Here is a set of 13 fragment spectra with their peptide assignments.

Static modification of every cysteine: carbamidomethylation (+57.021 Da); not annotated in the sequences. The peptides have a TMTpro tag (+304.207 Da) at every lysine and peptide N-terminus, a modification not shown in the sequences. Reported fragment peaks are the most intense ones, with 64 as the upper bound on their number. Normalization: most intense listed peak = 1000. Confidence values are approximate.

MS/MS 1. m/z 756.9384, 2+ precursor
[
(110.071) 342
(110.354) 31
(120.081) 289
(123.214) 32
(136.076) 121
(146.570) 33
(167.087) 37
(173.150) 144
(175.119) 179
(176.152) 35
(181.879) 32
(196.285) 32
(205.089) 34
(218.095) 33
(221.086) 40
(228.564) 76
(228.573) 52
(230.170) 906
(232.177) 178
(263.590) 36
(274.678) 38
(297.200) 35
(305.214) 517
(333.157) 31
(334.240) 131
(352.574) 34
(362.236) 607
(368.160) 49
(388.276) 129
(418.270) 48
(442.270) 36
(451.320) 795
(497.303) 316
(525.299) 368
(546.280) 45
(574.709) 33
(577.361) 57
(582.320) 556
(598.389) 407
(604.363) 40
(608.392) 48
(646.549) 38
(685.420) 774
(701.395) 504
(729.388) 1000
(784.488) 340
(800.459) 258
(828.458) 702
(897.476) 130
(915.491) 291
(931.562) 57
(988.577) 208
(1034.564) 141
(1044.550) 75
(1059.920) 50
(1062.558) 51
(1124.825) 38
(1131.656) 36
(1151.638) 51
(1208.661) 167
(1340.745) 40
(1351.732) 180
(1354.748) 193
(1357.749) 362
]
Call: GYGFVSFK, probability 0.99
Peaks accounted for: b4 at 729.388; y1 at 451.320; y3 at 685.420; b5 at 828.458; b1 at 362.236; b3 at 582.320; whole tag at 305.214; a4 at 701.395; y2 at 598.389; b2 at 525.299; y4 at 784.488; a2 at 497.303; b6 at 915.491; imm. F at 120.081; a5 at 800.459; y6 at 988.577; a7 at 1034.564; a1 at 334.240; b6-H2O at 897.476; imm. Y at 136.076; b7-H2O at 1044.550; y5 at 931.562; y7 at 1151.638; b7 at 1062.558; int(YGF) at 368.160

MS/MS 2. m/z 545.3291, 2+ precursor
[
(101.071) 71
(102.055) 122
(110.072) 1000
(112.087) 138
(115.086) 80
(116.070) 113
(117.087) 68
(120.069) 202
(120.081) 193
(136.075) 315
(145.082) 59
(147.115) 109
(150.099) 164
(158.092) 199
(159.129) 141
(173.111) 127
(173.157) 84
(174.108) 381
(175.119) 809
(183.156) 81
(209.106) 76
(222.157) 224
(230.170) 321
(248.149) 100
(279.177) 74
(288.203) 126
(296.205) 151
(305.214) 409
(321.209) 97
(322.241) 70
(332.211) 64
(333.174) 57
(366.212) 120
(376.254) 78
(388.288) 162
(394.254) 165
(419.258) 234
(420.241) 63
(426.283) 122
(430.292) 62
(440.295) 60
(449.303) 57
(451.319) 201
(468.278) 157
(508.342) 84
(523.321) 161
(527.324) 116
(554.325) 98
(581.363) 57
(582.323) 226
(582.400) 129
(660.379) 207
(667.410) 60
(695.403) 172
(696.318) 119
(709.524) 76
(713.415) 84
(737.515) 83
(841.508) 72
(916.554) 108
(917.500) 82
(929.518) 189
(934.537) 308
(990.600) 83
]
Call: AFHAALR, probability 0.98
Peaks accounted for: imm. H at 110.072; y1 at 175.119; whole tag at 305.214; b3 at 660.379; y1-NH3 at 158.092; imm. F at 120.081; b2 at 523.321; imm. R-NH3 at 112.087; y2 at 288.203; b4 2+ at 366.212; b1 at 376.254

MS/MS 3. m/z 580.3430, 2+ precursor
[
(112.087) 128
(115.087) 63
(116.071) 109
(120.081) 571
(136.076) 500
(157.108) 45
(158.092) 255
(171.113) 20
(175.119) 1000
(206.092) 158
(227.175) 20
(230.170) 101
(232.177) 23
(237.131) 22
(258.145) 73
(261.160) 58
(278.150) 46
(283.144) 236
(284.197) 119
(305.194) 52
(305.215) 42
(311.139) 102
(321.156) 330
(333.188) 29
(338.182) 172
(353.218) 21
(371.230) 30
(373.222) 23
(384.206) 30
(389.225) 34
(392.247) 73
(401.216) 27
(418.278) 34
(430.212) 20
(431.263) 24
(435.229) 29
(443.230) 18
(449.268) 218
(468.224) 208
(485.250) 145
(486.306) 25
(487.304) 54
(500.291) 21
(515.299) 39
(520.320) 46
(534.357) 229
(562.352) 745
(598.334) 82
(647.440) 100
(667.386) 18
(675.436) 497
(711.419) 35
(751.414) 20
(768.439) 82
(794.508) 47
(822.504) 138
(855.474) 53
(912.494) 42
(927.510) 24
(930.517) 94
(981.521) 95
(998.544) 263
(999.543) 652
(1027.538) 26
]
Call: SGLIFYR, probability 0.99
Peaks accounted for: y1 at 175.119; b3 at 562.352; imm. F at 120.081; imm. Y at 136.076; b4 at 675.436; y2-NH3 at 321.156; y1-NH3 at 158.092; int(FY-CO) at 283.144; a3 at 534.357; b2 at 449.268; y3-NH3 at 468.224; y2 at 338.182; y3 at 485.250; b5 at 822.504; imm. R-NH3 at 112.087; int(GLI) at 284.197; int(FY) at 311.139; a4 at 647.440; y6 at 768.439; y4 at 598.334; b1 at 392.247; int(IF) at 261.160; a5 at 794.508; y1-H2O at 157.108; whole tag at 305.215; y5 at 711.419; int(GLIF) at 431.263; int(GL) at 171.113; int(LI) at 227.175; y6-NH3 at 751.414

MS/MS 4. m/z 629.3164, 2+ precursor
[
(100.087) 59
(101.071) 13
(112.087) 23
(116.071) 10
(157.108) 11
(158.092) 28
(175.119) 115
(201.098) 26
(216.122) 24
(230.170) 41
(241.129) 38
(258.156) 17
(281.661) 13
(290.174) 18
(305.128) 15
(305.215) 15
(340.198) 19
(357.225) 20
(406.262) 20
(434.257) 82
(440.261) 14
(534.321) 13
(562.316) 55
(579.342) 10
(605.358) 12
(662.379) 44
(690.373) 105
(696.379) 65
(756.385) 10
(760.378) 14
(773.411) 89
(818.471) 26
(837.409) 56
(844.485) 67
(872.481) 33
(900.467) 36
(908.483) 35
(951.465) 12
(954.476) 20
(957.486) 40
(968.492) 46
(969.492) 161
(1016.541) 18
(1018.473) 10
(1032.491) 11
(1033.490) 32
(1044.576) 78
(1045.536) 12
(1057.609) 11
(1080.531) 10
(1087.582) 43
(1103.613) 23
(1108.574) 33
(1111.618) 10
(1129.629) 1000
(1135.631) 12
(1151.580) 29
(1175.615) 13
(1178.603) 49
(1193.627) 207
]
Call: EQQM[Oxidation]VM[Oxidation]R, probability 0.99
Peaks accounted for: y1 at 175.119; b3 at 690.373; b4-CH4SO at 773.411; b1 at 434.257; b4 at 837.409; b2 at 562.316; a3 at 662.379; b5-CH4SO at 872.481; y1-NH3 at 158.092; imm. R-NH3 at 112.087; y3-CH4SO at 357.225; a1 at 406.262; y2-CH4SO at 258.156; whole tag at 305.215; y2-NH3 at 305.128; y6-CH4SO at 760.378; a2 at 534.321; imm. Q at 101.071; y1-H2O at 157.108

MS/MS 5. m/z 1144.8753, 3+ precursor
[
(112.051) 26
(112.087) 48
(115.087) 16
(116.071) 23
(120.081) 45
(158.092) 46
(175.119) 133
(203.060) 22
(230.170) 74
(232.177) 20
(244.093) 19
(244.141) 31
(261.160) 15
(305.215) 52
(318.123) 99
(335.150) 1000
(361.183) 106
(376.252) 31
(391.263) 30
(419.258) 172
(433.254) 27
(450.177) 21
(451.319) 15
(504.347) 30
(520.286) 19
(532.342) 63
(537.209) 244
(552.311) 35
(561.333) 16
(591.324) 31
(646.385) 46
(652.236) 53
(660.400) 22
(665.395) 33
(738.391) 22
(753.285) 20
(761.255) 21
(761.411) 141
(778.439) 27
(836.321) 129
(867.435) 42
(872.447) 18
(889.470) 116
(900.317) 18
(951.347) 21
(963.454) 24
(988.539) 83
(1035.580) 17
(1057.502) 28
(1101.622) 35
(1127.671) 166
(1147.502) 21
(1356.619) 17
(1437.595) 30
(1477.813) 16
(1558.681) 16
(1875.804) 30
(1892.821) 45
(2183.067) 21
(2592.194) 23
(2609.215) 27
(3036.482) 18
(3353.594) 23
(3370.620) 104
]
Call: NLNDQVLFIDQGNRPLFEDM[Oxidation]TDSDCR, probability 0.99
Peaks accounted for: y2 at 335.150; y4 at 537.209; b1 at 419.258; b4 at 761.411; y1 at 175.119; y7-CH4SO at 836.321; b5 at 889.470; y2-NH3 at 318.123; b6 at 988.539; b2 at 532.342; y5 at 652.236; whole tag at 305.215; imm. R-NH3 at 112.087; b3 at 646.385; y1-NH3 at 158.092; imm. F at 120.081; y16-CH4SO at 1892.821; b7 at 1101.622; a2 at 504.347; a1 at 391.263; y12-CH4SO at 1437.595; y3 at 450.177; y8-CH4SO at 951.347; y6 at 753.285; int(DQ) at 244.093; y7 at 900.317; b5-NH3 at 872.447; int(LF) at 261.160

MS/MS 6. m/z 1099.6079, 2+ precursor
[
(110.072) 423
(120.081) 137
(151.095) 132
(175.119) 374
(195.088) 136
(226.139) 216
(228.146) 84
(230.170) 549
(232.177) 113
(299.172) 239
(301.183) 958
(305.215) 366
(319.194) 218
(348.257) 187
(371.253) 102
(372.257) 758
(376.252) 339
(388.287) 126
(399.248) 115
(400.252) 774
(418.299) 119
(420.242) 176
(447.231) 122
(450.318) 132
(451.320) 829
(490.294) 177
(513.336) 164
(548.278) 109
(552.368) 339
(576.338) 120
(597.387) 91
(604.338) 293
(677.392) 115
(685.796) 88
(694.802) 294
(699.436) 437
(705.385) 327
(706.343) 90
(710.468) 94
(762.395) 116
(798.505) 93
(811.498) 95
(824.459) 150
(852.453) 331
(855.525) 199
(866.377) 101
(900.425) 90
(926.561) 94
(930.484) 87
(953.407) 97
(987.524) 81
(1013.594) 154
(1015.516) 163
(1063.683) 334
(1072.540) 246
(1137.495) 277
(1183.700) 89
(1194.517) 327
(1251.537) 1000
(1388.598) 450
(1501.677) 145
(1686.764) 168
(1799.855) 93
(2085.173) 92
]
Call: ANNTFYGLSAGVFTK, probability 0.99
Peaks accounted for: y1 at 451.320; y3 at 699.436; whole tag at 305.215; b1 at 376.252; y2 at 552.368; b5 at 852.453; b4 at 705.385; b3 at 604.338; b7 at 1072.540; y5 at 855.525; a1 at 348.257; b2 at 490.294; b6 at 1015.516; y7 at 1013.594; a5 at 824.459; imm. F at 120.081; a3 at 576.338; a4 at 677.392; y6 at 926.561; y4 at 798.505; y9 at 1183.700; a6 at 987.524

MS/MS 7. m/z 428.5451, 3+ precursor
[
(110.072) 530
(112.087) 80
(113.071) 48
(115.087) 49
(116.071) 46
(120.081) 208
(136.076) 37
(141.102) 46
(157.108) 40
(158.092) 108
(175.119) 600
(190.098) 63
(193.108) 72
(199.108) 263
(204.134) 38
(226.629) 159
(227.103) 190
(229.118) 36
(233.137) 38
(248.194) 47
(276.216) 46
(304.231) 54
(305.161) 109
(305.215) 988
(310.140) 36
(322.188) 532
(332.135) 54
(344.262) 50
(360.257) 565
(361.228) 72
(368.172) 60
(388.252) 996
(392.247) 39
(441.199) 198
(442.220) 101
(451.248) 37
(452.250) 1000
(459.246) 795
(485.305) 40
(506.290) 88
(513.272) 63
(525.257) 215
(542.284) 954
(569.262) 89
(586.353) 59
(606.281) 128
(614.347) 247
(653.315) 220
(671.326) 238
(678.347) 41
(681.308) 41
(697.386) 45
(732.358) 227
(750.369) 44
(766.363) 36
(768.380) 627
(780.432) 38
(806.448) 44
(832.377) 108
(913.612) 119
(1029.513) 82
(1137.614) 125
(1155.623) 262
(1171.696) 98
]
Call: M[Oxidation]PEM[Oxidation]HFR, probability 0.99
Peaks accounted for: b1 at 452.250; whole tag at 305.215; y4-CH4SO at 542.284; y3 at 459.246; y6-CH4SO at 768.380; y1 at 175.119; y2 at 322.188; imm. H at 110.072; b3-CH4SO at 614.347; y5-CH4SO at 671.326; imm. F at 120.081; y4 at 606.281; y2-NH3 at 305.161; y1-NH3 at 158.092; y6 at 832.377; y3-NH3 at 442.220; imm. R-NH3 at 112.087; b3 at 678.347; b2-CH4SO at 485.305; y1-H2O at 157.108

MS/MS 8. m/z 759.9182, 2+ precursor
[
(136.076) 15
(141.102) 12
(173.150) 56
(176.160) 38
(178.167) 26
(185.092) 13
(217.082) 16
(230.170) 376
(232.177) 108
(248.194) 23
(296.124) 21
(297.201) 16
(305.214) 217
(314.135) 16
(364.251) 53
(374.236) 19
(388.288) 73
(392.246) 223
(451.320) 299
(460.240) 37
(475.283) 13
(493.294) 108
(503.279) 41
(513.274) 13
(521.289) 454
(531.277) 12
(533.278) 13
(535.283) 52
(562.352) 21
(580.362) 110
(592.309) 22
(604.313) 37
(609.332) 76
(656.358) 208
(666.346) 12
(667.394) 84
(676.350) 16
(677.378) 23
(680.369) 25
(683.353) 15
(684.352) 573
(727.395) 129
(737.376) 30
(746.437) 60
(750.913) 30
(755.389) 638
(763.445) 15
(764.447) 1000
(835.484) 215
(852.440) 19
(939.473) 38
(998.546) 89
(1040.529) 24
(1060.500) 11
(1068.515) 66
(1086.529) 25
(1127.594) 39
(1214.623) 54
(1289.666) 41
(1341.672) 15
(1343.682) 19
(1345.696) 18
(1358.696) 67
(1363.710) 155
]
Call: SEYAPSEK, probability 0.99
Peaks accounted for: y4 at 764.447; b4 at 755.389; b3 at 684.352; b2 at 521.289; y1 at 451.320; b1 at 392.246; whole tag at 305.214; y5 at 835.484; a3 at 656.358; a4 at 727.395; y2 at 580.362; a2 at 493.294; y6 at 998.546; y3 at 667.394; b7 at 1068.515; y4-H2O at 746.437; a1 at 364.251; b2-H2O at 503.279; y7 at 1127.594; b6 at 939.473; p-H2O 2+ at 750.913; b4-H2O at 737.376; y2-H2O at 562.352; int(PSE-H2O) at 296.124; b5 at 852.440; int(SE) at 217.082; int(PSE) at 314.135; imm. Y at 136.076; int(PS) at 185.092; b3-H2O at 666.346

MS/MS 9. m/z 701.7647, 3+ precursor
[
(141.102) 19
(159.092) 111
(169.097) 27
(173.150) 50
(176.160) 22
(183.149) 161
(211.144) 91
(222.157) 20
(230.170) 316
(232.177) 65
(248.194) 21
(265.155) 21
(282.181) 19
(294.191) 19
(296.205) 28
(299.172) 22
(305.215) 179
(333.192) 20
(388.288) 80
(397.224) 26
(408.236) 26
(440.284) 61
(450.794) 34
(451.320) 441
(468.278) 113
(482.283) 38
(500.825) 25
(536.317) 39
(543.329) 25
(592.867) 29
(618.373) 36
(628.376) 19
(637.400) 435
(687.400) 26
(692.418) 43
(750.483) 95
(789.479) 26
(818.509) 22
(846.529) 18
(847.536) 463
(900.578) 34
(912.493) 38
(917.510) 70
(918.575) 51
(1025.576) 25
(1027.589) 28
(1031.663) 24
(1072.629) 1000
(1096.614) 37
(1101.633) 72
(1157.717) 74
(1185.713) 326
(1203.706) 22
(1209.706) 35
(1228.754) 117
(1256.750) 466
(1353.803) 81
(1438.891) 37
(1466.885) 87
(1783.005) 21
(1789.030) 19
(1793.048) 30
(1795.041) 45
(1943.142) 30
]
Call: YKGDLAPLWK, probability 0.99
Peaks accounted for: b4 at 1072.629; b6 at 1256.750; y4 at 847.536; y1 at 451.320; y2 at 637.400; b5 at 1185.713; whole tag at 305.215; int(PL-CO) at 183.149; a6 at 1228.754; b1 at 468.278; imm. W at 159.092; y3 at 750.483; int(PL) at 211.144; b8 at 1466.885; b7 at 1353.803; a5 at 1157.717; a1 at 440.284; y5 at 918.575; a8 at 1438.891; b2 at 900.578; b2 2+ at 450.794; int(AP) at 169.097; int(PLW) at 397.224; y6 at 1031.663; y8 at 1203.706; y9 2+ at 818.509; int(AP-CO) at 141.102; int(LAP) at 282.181

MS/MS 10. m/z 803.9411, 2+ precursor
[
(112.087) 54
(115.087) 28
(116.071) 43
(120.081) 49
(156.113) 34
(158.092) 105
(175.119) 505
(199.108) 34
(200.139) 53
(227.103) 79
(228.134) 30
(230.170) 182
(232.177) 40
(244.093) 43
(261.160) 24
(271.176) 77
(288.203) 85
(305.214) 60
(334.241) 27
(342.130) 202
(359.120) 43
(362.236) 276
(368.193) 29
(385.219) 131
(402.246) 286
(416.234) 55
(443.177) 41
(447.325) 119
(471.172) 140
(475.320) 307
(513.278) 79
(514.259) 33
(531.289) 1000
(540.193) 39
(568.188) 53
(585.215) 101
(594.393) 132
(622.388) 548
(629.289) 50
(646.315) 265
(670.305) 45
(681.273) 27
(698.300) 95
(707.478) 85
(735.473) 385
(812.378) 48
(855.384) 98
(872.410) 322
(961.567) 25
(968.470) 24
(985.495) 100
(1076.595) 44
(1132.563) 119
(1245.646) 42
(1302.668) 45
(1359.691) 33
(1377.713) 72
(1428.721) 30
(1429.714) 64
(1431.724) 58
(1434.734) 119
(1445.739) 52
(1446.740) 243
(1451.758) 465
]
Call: GLFLPEDENLR, probability 0.99
Peaks accounted for: y4 at 531.289; b3 at 622.388; y1 at 175.119; b4 at 735.473; y7 at 872.410; b2 at 475.320; y3 at 402.246; b1 at 362.236; y5 at 646.315; int(PED) at 342.130; int(PEDE) at 471.172; a3 at 594.393; y3-NH3 at 385.219; a2 at 447.325; y9 at 1132.563; y1-NH3 at 158.092; int(PEDEN) at 585.215; y8 at 985.495; y7-NH3 at 855.384; int(PEDENL) at 698.300; a4 at 707.478; y2 at 288.203; int(PE) at 227.103; y4-H2O at 513.278; y2-NH3 at 271.176; whole tag at 305.214; imm. R-NH3 at 112.087; int(NL-CO) at 200.139; y5-NH3 at 629.289; imm. F at 120.081; b7 at 1076.595; int(DEN) at 359.120; int(EN) at 244.093; y10 at 1245.646; int(PE-CO) at 199.108; y4-NH3 at 514.259; int(NL) at 228.134; a1 at 334.241; b6 at 961.567; y8-NH3 at 968.470; int(LF) at 261.160

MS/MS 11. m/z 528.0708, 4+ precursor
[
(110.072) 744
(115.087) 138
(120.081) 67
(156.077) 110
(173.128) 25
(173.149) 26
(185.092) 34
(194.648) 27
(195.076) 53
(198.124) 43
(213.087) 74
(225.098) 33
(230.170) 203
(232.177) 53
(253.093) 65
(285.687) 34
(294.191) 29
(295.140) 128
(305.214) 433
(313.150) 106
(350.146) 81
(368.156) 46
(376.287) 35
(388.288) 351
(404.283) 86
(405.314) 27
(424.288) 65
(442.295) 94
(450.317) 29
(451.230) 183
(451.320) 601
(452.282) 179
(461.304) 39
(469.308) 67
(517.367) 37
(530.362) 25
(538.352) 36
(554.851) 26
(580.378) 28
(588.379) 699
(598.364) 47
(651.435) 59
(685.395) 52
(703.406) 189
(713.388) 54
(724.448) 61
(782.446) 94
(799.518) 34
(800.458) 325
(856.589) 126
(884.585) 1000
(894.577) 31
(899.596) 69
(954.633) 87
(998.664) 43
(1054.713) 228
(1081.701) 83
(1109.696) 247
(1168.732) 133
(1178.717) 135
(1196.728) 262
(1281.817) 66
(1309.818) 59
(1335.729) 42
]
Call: FKPQSLPDHK, probability 0.99
Peaks accounted for: b2 at 884.585; imm. H at 110.072; y2 at 588.379; y1 at 451.320; whole tag at 305.214; y4 at 800.458; b5 at 1196.728; b4 at 1109.696; y3 at 703.406; b1 at 452.282; b5-H2O at 1178.717; a5 at 1168.732; int(PQS-H2O) at 295.140; a2 at 856.589; int(PQS) at 313.150; y4-H2O at 782.446; a4 at 1081.701; int(PDH) at 350.146; int(PD) at 213.087; imm. F at 120.081; a6 at 1281.817; int(DH) at 253.093; a1 at 424.288; b6 at 1309.818; y3-H2O at 685.395; int(PD-CO) at 185.092; int(DH-CO) at 225.098; int(KP) at 530.362

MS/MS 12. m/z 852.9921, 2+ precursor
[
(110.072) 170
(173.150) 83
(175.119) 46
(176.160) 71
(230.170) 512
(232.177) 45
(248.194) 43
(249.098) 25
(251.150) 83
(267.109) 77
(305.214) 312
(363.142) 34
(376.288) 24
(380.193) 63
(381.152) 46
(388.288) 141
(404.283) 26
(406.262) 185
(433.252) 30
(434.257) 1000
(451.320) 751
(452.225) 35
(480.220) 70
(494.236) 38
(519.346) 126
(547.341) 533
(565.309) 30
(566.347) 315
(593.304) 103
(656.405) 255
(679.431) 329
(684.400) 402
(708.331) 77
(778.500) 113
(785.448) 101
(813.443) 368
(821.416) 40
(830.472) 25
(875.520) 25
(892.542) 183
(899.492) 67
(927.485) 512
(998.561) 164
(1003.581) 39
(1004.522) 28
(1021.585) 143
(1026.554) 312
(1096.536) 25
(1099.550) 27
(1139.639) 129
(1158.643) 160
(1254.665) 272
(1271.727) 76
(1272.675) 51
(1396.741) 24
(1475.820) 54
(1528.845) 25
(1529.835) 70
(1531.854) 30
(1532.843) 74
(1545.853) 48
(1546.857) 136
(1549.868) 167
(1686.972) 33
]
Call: ELHENVLDK, probability 0.99
Peaks accounted for: b1 at 434.257; y1 at 451.320; b2 at 547.341; b5 at 927.485; b3 at 684.400; b4 at 813.443; y3 at 679.431; y2 at 566.347; whole tag at 305.214; b6 at 1026.554; b8 at 1254.665; a3 at 656.405; a1 at 406.262; y5 at 892.542; imm. H at 110.072; a6 at 998.561; y7 at 1158.643; y6 at 1021.585; b7 at 1139.639; a2 at 519.346; y4 at 778.500; a4 at 785.448; int(LH) at 251.150; int(HE) at 267.109; y8 at 1271.727; int(HENV) at 480.220; a5 at 899.492; int(LHE) at 380.193; int(HEN) at 381.152; y6-H2O at 1003.581; int(LHEN) at 494.236; int(HEN-H2O) at 363.142; int(HE-H2O) at 249.098; y5-NH3 at 875.520

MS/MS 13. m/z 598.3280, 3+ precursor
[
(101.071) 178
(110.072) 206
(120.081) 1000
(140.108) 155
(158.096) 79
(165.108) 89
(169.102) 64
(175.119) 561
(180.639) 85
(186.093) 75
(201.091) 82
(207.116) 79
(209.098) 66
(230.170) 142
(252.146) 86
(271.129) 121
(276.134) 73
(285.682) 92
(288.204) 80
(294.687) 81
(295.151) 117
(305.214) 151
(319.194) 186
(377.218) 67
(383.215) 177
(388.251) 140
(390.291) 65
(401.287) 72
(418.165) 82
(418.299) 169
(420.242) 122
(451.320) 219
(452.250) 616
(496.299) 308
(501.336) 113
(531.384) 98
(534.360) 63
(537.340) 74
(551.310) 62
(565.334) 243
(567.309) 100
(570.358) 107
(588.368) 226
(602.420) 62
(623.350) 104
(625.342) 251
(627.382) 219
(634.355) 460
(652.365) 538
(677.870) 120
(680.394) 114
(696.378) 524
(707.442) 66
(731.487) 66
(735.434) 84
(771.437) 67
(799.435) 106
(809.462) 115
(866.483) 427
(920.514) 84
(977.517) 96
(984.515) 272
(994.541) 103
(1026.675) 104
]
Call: M[Oxidation]LSFQGLAELAHR, probability 0.99
Peaks accounted for: imm. F at 120.081; b1 at 452.250; y1 at 175.119; b3 at 652.365; y6 at 696.378; b3-H2O at 634.355; y8 at 866.483; y4 at 496.299; b6 at 984.515; y5 at 625.342; b2 at 565.334; b3-CH4SO at 588.368; imm. H at 110.072; imm. Q at 101.071; y3 at 383.215; whole tag at 305.214; y2-NH3 at 295.151; y7 at 809.462; b2-CH4SO at 501.336; b4 at 799.435; y9 at 994.541; y9-NH3 at 977.517; b4-CH4SO at 735.434; b6-CH4SO at 920.514; a2 at 537.340; int(FQ) at 276.134; a4 at 771.437

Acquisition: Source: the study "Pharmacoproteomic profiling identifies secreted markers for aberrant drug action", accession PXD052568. The sample was taken from Homo sapiens. Secretome or cell samples prepared by SP3 with trypsin/LysC digestion, TMT or TMTpro labelling, and high-pH reversed-phase fractionation. Nano-LC C18 (50 cm) separation, data-dependent HCD on Q Exactive or Orbitrap Fusion Lumos. Proteins were digested with trypsin.